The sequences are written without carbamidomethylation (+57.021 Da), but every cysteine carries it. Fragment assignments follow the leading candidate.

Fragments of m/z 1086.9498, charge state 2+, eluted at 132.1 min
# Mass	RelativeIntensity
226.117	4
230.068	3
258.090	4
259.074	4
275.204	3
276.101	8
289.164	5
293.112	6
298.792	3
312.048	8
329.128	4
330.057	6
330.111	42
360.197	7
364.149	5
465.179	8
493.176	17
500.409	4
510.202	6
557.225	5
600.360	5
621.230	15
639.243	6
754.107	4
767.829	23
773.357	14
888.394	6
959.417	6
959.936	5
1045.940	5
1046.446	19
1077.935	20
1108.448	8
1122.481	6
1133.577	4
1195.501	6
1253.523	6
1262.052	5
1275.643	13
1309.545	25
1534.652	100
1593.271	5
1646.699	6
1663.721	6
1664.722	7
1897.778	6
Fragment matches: 289.164 is y3, 360.197 is y4, 773.357 is y7, 888.394 is y8, 1195.501 is y11, 1309.545 is y13, 1534.652 is y15, 767.829 is y15 2+, 1897.778 is y18, 276.101 is b2, 510.202 is b4, 639.243 is b5, 258.090 is b2-H2O, 259.074 is b2-NH3, 329.128 is b3-H2O, 330.111 is b3-NH3, 493.176 is b4-NH3, 621.230 is b5-H2O, 1077.935 is precursor-H2O 2+, 226.117 is internal PQ, 293.112 is internal YE, 364.149 is internal AYE
Ranking:
* QM[+15.9949]AYEPQGGSGYDYSYAGGR [99%]
Modifications: oxidation on M2; Chemical formula: C93H129N25O34S; Theoretical neutral mass: 2171.8854 Da; Bond coverage: 9 of 19; Protein match: Heterogeneous nuclear ribonucleoprotein K (HNRNPK, P61978); Position in protein: 358-377; Neutral mass: 2171.885 Da; Residues the ladder does not order: Q1-M2, A3-Y4, P6-Q7, S10-Y12, Y14-Y16, G18-R20

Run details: The sample was prepared from Homo sapiens. Sample conditions: material: cell lysate tryptic digest; method: 1D RP UHPLC-MS/MS, 600 min gradient. Fragmentation type: HCD.